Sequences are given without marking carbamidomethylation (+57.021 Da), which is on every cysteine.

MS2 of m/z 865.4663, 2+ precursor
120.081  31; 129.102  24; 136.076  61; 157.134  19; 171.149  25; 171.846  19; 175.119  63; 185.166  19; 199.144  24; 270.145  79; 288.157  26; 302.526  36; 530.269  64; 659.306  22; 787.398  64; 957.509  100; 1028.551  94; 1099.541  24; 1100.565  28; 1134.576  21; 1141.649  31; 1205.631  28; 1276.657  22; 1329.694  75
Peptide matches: {"SSLLGMLAGIKEPNSGR": "secure, 99%"}
Mods: none
Calculated mass: 1728.9193 Da
Measured neutral mass: 1728.918 Da
Residues whose order the peaks leave open: S1-L3, G5-M6, G9-I10, P13-G16
Interpreted peaks: {"175.12": "y1", "270.15": "b3-H2O", "288.16": "b3", "530.27": "y5", "659.31": "y6", "787.40": "y7", "957.51": "y9", "1028.55": "y10", "1141.65": "y11", "1329.69": "y13"}

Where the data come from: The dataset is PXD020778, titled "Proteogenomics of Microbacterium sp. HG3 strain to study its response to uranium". Derived from Microbacterium sp. Recorded for this sample: strain: HG3. Digest: trypsin. Instrument used: Q Exactive HF.